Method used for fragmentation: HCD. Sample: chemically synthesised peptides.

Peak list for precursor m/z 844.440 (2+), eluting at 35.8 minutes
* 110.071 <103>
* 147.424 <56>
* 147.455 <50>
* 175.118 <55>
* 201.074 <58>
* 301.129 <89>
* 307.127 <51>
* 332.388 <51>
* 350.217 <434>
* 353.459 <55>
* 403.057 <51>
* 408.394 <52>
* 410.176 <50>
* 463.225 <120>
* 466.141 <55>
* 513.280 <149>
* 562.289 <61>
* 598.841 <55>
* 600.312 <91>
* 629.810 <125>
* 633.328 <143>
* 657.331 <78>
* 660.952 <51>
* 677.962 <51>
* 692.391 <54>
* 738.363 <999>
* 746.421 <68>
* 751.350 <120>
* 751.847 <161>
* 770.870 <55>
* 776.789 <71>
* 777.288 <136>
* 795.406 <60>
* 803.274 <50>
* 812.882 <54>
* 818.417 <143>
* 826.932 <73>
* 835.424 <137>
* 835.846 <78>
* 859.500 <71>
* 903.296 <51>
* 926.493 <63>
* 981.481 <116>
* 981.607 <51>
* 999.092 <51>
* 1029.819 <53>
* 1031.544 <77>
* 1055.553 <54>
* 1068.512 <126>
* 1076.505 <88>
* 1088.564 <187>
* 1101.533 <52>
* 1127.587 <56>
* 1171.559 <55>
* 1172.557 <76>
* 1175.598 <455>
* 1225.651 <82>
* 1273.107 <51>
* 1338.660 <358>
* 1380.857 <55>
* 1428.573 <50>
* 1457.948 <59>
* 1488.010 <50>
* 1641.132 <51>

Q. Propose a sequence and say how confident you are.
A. {"VIHYSGGDLIAVSSNR": "99%"}

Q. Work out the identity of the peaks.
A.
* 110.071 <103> Imm-H
* 147.424 <56> unknown
* 147.455 <50> unknown
* 175.118 <55> y1
* 201.074 <58> unknown
* 301.129 <89> internal HY
* 307.127 <51> unknown
* 332.388 <51> unknown
* 350.217 <434> b3
* 353.459 <55> unknown
* 403.057 <51> unknown
* 408.394 <52> unknown
* 410.176 <50> unknown
* 463.225 <120> y4
* 466.141 <55> unknown
* 513.280 <149> b4
* 562.289 <61> y5
* 598.841 <55> unknown
* 600.312 <91> b5
* 629.810 <125> unknown
* 633.328 <143> y6
* 657.331 <78> b6
* 660.952 <51> unknown
* 677.962 <51> unknown
* 692.391 <54> unknown
* 738.363 <999> y14^2
* 746.421 <68> unknown
* 751.350 <120> unknown
* 751.847 <161> unknown
* 770.870 <55> unknown
* 776.789 <71> unknown
* 777.288 <136> unknown
* 795.406 <60> unknown
* 803.274 <50> unknown
* 812.882 <54> unknown
* 818.417 <143> unknown
* 826.932 <73> unknown
* 835.424 <137> unknown
* 835.846 <78> unknown
* 859.500 <71> y8
* 903.296 <51> unknown
* 926.493 <63> unknown
* 981.481 <116> unknown
* 981.607 <51> unknown
* 999.092 <51> unknown
* 1029.819 <53> unknown
* 1031.544 <77> y10
* 1055.553 <54> b10
* 1068.512 <126> unknown
* 1076.505 <88> unknown
* 1088.564 <187> y11
* 1101.533 <52> unknown
* 1127.587 <56> unknown
* 1171.559 <55> unknown
* 1172.557 <76> unknown
* 1175.598 <455> y12
* 1225.651 <82> b12
* 1273.107 <51> unknown
* 1338.660 <358> y13
* 1380.857 <55> unknown
* 1428.573 <50> unknown
* 1457.948 <59> unknown
* 1488.010 <50> unknown
* 1641.132 <51> unknown